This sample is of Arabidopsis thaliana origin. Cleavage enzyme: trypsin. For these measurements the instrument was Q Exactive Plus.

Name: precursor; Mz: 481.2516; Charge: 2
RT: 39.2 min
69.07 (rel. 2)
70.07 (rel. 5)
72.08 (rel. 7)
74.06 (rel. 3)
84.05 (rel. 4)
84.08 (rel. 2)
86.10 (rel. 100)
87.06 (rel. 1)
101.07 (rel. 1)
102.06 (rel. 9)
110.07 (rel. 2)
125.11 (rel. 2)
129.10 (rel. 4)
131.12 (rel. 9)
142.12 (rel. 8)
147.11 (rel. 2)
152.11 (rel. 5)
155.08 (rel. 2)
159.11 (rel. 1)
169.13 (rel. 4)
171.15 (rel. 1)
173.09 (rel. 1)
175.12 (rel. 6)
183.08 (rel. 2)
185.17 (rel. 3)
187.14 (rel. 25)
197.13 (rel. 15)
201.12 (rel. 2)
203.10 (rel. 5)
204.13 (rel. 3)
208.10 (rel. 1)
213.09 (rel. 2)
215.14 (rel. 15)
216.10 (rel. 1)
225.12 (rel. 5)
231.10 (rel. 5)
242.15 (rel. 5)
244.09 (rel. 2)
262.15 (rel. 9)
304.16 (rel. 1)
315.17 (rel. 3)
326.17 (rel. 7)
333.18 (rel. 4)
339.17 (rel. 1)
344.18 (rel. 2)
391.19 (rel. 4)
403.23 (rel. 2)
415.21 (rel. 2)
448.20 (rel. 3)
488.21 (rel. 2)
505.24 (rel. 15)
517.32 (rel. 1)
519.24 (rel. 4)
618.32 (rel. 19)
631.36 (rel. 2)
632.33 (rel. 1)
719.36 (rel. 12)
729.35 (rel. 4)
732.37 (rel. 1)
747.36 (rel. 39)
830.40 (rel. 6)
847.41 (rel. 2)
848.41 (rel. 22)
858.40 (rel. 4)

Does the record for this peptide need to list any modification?
None.

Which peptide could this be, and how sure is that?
{"LTELNESR": 0.99}

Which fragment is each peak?
74.06 (imm(T)); 84.05 (imm(E-H2O)); 86.10 (imm(L/I)); 87.06 (imm(N)); 102.06 (imm(E)); 175.12 (y1); 187.14 (a2); 197.13 (b2-H2O); 203.10 (internal TE-CO); 213.09 (internal TE-H2O); 215.14 (b2); 216.10 (internal NE-CO); 231.10 (internal TE); 244.09 (internal NE); 262.15 (y2); 326.17 (b3-H2O); 344.18 (b3); 391.19 (y3); 488.21 (y4-NH3); 505.24 (y4); 618.32 (y5); 729.35 (y6-H2O); 747.36 (y6); 830.40 (y7-H2O); 848.41 (y7)
Likely co-fragmented peptide: IQSLADEGK (2+), giving 147.11 (y1); 204.13 (y2); 242.15 (b2); 333.18 (y3); 448.20 (y4); 519.24 (y5); 632.33 (y6); 719.36 (y7); 847.41 (y8)